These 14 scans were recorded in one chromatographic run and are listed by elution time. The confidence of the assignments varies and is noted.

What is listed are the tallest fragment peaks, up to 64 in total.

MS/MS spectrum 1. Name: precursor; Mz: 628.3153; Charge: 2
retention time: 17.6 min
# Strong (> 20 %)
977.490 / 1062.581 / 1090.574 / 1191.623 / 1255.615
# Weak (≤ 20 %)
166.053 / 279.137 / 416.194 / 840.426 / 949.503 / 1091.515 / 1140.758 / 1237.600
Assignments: {"166.053": "y1", "279.137": "y2", "416.194": "y3", "840.426": "b7", "977.490": "b8", "1062.581": "a9", "1090.574": "b9", "1255.615": "prec"}
Rank 1: RPSEKNQHIM(+15.99) (0.90)
Chemical formula: C51H86N18O17S
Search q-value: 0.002

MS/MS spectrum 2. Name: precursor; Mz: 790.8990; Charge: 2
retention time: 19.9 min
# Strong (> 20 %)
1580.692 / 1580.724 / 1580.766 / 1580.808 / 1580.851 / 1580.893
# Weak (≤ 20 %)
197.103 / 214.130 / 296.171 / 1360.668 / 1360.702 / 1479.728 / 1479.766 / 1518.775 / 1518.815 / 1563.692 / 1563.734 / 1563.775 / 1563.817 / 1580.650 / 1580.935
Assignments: {"197.103": "b2-NH3", "214.130": "b2", "296.171": "b3-NH3", "1360.702": "b11"}
Rank 1: GRVYYVNHNTRTT (0.60)

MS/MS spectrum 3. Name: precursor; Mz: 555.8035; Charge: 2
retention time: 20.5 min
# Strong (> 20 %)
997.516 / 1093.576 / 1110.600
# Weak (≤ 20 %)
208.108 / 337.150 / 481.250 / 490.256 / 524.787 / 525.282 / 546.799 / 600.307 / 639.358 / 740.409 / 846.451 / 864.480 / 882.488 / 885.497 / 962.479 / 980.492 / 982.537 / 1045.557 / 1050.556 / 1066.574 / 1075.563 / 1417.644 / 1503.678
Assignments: {"208.108": "b2-H2O", "337.150": "b3-NH3", "481.250": "b8-H2O++", "490.256": "b8++", "546.799": "prec-H2O++", "639.358": "y5-NH3", "740.409": "y6-NH3", "864.480": "b7", "885.497": "y7", "962.479": "b8-NH3", "982.537": "y8", "1110.600": "prec"}
Rank 1: QPQTPRRDL (0.90)
Chemical formula: C46H79N17O15
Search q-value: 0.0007
Taxon: Homo sapiens

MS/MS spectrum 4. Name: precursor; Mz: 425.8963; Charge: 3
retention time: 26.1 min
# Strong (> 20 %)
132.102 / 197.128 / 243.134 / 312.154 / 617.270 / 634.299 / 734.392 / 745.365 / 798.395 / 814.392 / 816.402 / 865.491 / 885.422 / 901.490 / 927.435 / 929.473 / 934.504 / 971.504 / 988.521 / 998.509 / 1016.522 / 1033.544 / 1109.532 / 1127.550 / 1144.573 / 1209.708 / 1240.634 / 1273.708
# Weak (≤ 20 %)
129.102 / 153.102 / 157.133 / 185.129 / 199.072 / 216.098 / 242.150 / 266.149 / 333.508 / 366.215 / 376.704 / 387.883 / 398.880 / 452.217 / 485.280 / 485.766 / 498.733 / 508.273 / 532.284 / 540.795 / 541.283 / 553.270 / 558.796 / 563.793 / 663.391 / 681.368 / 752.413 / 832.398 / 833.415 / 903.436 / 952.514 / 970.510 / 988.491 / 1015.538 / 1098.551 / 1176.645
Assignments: {"132.102": "y1", "242.150": "y2-H2O", "243.134": "y2-NH3", "553.270": "b5-CH4SO", "563.793": "b10-H2O++", "617.270": "b5", "681.368": "b6-CH4SO", "745.365": "b6", "798.395": "b7-H2O", "816.402": "b7", "865.491": "b8-CH4SO", "901.490": "a8", "929.473": "b8", "952.514": "b9-CH4SO", "988.521": "a9", "998.509": "b9-H2O", "1016.522": "b9", "1127.550": "b10-NH3", "1144.573": "b10"}
Rank 1: SPRM(+15.99)EKALSQL (0.99)
Chemical formula: C53H94N16O18S
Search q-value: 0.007
Taxon: Homo sapiens

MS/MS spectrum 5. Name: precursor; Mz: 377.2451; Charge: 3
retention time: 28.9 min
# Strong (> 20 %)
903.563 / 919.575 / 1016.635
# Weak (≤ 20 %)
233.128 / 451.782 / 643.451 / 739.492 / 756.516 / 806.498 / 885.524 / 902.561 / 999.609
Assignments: {"451.782": "y7-NH3++", "739.492": "y6-NH3", "756.516": "y6", "902.561": "y7-NH3", "919.575": "y7", "999.609": "y8-NH3", "1016.635": "y8"}
Rank 1: LPYAKLRRL (0.90)
Chemical formula: C53H92N16O11
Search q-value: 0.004
Taxon: Homo sapiens

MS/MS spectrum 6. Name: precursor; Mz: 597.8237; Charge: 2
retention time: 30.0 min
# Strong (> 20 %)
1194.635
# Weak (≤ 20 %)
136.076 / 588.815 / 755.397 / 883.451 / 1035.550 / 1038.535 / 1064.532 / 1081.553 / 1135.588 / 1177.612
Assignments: {"136.076": "imm Y", "588.815": "prec-H2O++", "755.397": "b6-NH3", "883.451": "b7-NH3", "1038.535": "y8", "1194.635": "prec"}
Rank 1: RPSRQFQYL (0.60)

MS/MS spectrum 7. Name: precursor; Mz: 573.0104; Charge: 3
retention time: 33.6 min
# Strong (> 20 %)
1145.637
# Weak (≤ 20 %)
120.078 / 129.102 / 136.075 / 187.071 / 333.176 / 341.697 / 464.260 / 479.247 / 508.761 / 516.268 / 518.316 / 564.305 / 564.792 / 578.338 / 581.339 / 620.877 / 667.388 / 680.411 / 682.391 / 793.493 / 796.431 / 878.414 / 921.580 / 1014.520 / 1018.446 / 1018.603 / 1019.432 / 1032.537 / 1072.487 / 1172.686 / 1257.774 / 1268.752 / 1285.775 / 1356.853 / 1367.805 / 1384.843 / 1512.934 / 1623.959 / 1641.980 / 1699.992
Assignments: {"187.071": "y2-H2O", "333.176": "y3", "341.697": "y6++", "464.260": "int NHLV", "518.316": "b9++", "578.338": "b10-NH3++", "581.339": "b5", "680.411": "b6", "682.391": "y6", "793.493": "b7", "796.431": "y7", "921.580": "b8", "1018.603": "b9-NH3", "1172.686": "b10", "1257.774": "a11", "1268.752": "b11-NH3", "1285.775": "b11", "1356.853": "a12", "1367.805": "b12-NH3", "1384.843": "b12", "1512.934": "b13", "1623.959": "b14-H2O", "1641.980": "b14"}
Rank 1: IPRVDVLKNHLVKEG (0.99)
Chemical formula: C77H133N23O21
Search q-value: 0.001
Taxon: Homo sapiens

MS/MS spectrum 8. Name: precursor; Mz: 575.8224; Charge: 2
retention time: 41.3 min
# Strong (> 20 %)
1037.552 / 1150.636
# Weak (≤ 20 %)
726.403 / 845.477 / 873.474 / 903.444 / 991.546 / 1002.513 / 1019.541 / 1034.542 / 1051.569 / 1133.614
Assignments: {"726.403": "b6-NH3", "873.474": "b7-NH3", "991.546": "a8", "1002.513": "b8-NH3", "1019.541": "b8", "1034.542": "y8-NH3", "1051.569": "y8", "1150.636": "prec"}
Rank 1: VPRRSFFEL (0.90)
Chemical formula: C54H83N15O13
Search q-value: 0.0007
Taxon: Homo sapiens

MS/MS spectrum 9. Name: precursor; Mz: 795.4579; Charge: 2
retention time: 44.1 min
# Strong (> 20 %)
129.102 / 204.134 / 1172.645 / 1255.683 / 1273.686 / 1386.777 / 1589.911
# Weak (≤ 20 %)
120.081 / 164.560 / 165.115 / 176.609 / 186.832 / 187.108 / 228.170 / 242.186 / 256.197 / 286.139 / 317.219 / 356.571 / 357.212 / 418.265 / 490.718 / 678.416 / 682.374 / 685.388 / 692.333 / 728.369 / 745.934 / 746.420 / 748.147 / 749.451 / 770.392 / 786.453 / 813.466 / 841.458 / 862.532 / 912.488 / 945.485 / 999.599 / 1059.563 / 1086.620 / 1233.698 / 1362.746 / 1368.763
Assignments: {"120.081": "imm F", "187.108": "y2-NH3", "204.134": "y2", "228.170": "b2", "242.186": "int IK", "317.219": "y3", "357.212": "b3", "418.265": "y4", "678.416": "y6", "685.388": "b12-NH3++", "728.369": "b6", "745.934": "y13++", "749.451": "y7", "786.453": "prec-H2O++", "813.466": "a7", "841.458": "b7", "862.532": "y8", "912.488": "b8", "999.599": "y9", "1059.563": "b9", "1086.620": "y10", "1172.645": "b10", "1233.698": "y11", "1255.683": "b11-H2O", "1273.686": "b11", "1362.746": "y12", "1368.763": "b12-H2O", "1386.777": "b12", "1589.911": "prec"}
Rank 1: VKEFSHIAFLTIKG (0.99)
Chemical formula: C76H120N18O19
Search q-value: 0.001
Taxon: Homo sapiens

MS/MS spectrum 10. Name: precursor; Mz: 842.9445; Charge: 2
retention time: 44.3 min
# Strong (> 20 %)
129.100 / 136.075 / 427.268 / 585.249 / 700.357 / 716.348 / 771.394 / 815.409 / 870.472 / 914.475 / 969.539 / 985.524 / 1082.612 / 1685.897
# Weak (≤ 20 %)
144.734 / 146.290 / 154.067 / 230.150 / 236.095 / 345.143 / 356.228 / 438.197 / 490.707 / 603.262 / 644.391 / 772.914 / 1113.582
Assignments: {"136.075": "imm Y", "230.150": "int TK", "345.143": "y2", "356.228": "int KAGV", "585.249": "b5-H2O", "603.262": "b5", "700.357": "y6", "716.348": "b6", "771.394": "y7", "815.409": "b7", "870.472": "y8", "914.475": "b8", "969.539": "y9", "985.524": "b9", "1082.612": "y10"}
Rank 1: EDTKELVVAKAGVYY (0.90)
Chemical formula: C77H121N17O25
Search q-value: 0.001
Taxon: Homo sapiens

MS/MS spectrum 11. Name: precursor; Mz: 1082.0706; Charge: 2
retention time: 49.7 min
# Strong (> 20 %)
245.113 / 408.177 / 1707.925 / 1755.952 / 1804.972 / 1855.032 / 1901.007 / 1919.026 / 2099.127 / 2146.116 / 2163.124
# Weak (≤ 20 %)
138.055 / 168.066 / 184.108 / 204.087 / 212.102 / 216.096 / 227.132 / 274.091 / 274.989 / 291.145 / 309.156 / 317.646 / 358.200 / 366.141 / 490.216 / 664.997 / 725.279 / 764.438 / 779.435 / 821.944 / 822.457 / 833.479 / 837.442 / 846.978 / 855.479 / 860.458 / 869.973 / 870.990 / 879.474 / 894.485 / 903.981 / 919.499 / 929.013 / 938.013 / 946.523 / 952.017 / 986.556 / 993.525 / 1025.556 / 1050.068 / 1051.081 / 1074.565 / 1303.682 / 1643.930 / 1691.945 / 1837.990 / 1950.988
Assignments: {"184.108": "a2", "212.102": "b2", "245.113": "y2", "291.145": "b3-H2O", "309.156": "b3", "408.177": "y3", "821.944": "b14++", "837.442": "y14-H2O++", "860.458": "b7", "869.973": "b15-NH3++", "919.499": "y15-NH3++", "1050.068": "prec-CH4SO++", "1303.682": "y11", "1691.945": "y14", "1755.952": "b15", "1837.990": "y15-NH3", "1855.032": "b16-CH4SO", "1901.007": "b16-H2O", "1919.026": "b16", "2163.124": "prec"}
Rank 1: NPPYKFIHM(+15.99)LKGISIYPE (0.90)
Chemical formula: C103H155N23O26S
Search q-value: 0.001
Taxon: Homo sapiens

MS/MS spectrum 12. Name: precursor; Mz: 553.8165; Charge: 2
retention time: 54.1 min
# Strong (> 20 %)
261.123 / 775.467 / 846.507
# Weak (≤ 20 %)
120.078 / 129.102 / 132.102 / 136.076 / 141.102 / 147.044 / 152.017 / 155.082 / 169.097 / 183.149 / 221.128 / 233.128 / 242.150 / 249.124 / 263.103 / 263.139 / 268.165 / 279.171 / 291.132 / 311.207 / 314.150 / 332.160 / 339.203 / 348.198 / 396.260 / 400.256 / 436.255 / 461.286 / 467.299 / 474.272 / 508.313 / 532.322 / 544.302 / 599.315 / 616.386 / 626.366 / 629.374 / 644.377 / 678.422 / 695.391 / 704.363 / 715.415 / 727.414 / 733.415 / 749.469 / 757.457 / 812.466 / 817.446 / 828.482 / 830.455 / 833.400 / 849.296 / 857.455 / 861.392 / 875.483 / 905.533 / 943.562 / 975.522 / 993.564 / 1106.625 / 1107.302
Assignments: {"120.078": "imm F", "132.102": "y1", "136.076": "imm Y", "141.102": "int PA-CO", "155.082": "int PG", "169.097": "int PA", "221.128": "int TF-CO", "233.128": "a2", "249.124": "int TF", "261.123": "b2", "268.165": "int PGL", "279.171": "y2", "311.207": "y5++", "314.150": "b3-H2O", "332.160": "b3", "339.203": "int APGL", "396.260": "int PGLK", "400.256": "int GLKT", "436.255": "int PAPGL", "508.313": "y4", "599.315": "b6", "644.377": "int PGLKTF", "678.422": "y6", "727.414": "b7", "757.457": "y7-H2O", "775.467": "y7", "846.507": "y8", "943.562": "y9", "975.522": "b9", "1106.625": "prec"}
Rank 1: YPAPGLKTFL (0.99)
Chemical formula: C55H83N11O13
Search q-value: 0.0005
Taxon: Homo sapiens

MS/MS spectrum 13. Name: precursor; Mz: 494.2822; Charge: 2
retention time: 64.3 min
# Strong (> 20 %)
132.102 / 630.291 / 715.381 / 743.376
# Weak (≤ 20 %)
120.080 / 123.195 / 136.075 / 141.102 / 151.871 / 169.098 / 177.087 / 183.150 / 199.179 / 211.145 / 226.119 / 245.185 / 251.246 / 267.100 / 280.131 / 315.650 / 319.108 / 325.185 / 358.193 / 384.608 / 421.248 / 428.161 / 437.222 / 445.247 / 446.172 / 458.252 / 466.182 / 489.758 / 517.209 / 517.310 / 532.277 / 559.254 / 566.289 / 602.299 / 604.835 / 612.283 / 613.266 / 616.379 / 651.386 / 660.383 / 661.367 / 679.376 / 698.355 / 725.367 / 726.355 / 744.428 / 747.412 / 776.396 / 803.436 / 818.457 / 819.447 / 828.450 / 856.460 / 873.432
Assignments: {"132.102": "y1", "183.150": "a2", "211.145": "b2", "245.185": "y2", "325.185": "b3", "445.247": "int M(+15.99)ALL", "446.172": "int PNSM(+15.99)", "517.209": "int PNSM(+15.99)A", "559.254": "b5", "566.289": "b6-CH4SO", "602.299": "a6", "612.283": "b6-H2O", "613.266": "b6-NH3", "630.291": "b6", "679.376": "b7-CH4SO", "715.381": "a7", "725.367": "b7-H2O", "726.355": "b7-NH3", "743.376": "b7", "856.460": "b8"}
Rank 1: LPNSM(+15.99)ALLL (0.95)
Chemical formula: C44H78N10O13S
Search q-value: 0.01
Taxon: Homo sapiens

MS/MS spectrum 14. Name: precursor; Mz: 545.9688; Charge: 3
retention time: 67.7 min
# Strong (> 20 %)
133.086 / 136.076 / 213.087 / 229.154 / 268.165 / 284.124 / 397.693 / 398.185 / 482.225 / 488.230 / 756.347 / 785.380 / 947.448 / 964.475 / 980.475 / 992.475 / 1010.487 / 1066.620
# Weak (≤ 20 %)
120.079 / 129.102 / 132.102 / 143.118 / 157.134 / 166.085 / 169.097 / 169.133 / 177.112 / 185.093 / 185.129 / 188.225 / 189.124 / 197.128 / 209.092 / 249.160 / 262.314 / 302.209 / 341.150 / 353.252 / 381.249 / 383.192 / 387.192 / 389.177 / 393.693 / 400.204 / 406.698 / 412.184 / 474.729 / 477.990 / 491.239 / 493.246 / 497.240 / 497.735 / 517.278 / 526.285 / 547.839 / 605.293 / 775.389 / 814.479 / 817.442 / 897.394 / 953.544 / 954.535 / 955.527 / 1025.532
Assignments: {"132.102": "y1", "185.093": "a2", "213.087": "b2", "229.154": "y2", "284.124": "b3", "383.192": "b4", "953.544": "b9", "1066.620": "b10"}
Rank 1: DPAVIRSLTLEPDPI (0.99)
Chemical formula: C73H122N18O24
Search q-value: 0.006
Taxon: Homo sapiens

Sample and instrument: This one is from Homo sapiens. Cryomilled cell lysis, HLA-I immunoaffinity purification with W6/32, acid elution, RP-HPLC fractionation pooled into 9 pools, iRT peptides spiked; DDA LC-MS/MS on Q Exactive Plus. Conditions of this sample: strain: C1R.B*07:02; material: B-lymphoblastoid cells; genotype: transfected with HLA-B*07:02; treatment: uninfected; extract: HLA class I peptides immunopurified with W6/32 antibody; fraction: pool 7. The peptides went into the measurement without being digested by a protease.